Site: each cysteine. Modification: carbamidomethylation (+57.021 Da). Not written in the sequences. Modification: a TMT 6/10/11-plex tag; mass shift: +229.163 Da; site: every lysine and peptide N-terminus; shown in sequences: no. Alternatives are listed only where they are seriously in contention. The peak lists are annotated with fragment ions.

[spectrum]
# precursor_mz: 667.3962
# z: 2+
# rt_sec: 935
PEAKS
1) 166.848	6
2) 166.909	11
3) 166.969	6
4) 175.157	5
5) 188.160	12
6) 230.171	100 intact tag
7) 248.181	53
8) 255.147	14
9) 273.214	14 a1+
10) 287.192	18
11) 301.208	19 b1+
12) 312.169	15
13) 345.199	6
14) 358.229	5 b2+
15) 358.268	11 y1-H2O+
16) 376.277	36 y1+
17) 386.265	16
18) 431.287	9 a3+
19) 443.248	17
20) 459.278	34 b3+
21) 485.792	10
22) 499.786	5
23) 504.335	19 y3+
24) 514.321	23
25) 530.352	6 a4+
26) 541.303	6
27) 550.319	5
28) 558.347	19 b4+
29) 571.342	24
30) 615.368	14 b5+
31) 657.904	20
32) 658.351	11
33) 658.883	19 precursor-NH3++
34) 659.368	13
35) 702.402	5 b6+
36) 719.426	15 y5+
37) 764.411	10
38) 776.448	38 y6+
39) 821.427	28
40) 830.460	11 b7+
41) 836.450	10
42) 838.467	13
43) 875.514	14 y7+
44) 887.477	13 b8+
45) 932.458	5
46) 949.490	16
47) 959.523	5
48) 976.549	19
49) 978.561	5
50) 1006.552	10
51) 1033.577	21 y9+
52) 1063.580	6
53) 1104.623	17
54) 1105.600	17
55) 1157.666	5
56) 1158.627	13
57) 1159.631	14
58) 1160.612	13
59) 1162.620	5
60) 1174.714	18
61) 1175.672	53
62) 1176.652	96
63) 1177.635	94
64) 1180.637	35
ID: AGTVGSQGAK
Assignment confidence: 99%
PTMs: only the fixed ones
Elemental formula: C51[13C]8H102N14[15N]2O18
Calculated mass: 1332.7767 Da
Error: +0.9 ppm
Explained intensity: 35%
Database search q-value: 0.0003
Source protein: Prolyl 3-hydroxylase 3 (P3H3, Q8IVL6)
Position in protein: 524-533
Taxon: Homo sapiens
Observed mass: 1332.778 Da

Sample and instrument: This sample is of Homo sapiens origin. Quantitative proteomics comparing synovial tissue from rheumatoid arthritis and osteoarthritis patients undergoing joint replacement. Patient samples were pooled into three groups per disease, TMT-labelled, combined into one multiplex and fractionated by high pH reversed phase; each run is one fraction of the mixed sample. Experimental condition: run type: fraction series; material: synovial tissue; mixed groups: rheumatoid arthritis pools and osteoarthritis pools; extract: high pH reversed-phase peptide fraction. Enzyme: trypsin. Acquisition: HCD on Q Exactive.